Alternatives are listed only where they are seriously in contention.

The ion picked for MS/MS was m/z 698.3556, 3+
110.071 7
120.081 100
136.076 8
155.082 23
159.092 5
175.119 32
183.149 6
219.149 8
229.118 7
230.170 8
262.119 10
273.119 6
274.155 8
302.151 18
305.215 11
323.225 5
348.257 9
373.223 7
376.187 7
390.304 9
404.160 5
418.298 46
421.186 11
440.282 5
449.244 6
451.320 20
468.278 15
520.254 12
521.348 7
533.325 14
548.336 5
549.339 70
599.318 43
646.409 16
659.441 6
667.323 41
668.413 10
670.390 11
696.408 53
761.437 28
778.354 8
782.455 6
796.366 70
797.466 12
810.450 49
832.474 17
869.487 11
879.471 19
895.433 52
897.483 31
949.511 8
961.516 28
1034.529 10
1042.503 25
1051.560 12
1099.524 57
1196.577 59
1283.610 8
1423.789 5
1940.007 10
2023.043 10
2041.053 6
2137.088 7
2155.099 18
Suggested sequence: [+304.2071]-LMFNSPGFVEFVMDR [almost certain, 99%]
Molecular formula: C90[13C]7H146N20[15N]2O25S2 | Precursor error: +0.2 ppm | Matched intensity: 71% | Bonds covered: 13 of 14
Peaks accounted for: {"immonium F": 120.081, "internal PG": 155.082, "y1": 175.119, "internal VE": 229.118, "internal FN": 262.119, "y2-NH3": 273.119, "internal PGF": 302.151, "cleaved tag": 305.215, "internal FVE": 376.187, "a1": 390.304, "y3-NH3": 404.160, "b1": 418.298, "y3": 421.186, "y4": 520.254, "a2": 521.348, "b2": 549.339, "y5": 667.323, "a3": 668.413, "b3": 696.408, "y6-H2O": 778.354, "a4": 782.455, "y6": 796.366, "b4": 810.450, "a5": 869.487, "b5-H2O": 879.471, "y7": 895.433, "b5": 897.483, "b7-NH3": 1034.529, "y8": 1042.503, "b7": 1051.560, "y9": 1099.524, "y10": 1196.577, "y11": 1283.610}

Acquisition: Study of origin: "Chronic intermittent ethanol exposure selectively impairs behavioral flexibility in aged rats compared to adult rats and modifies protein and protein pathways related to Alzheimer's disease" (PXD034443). The sample is from Rattus norvegicus. Conditions of this sample: material: hippocampus; time: young adult (8 weeks old at start); tmt mix: ethanol gavage and water gavage rats; fraction: 15. Protease: trypsin. What were the spectra measured on? Q Exactive HF.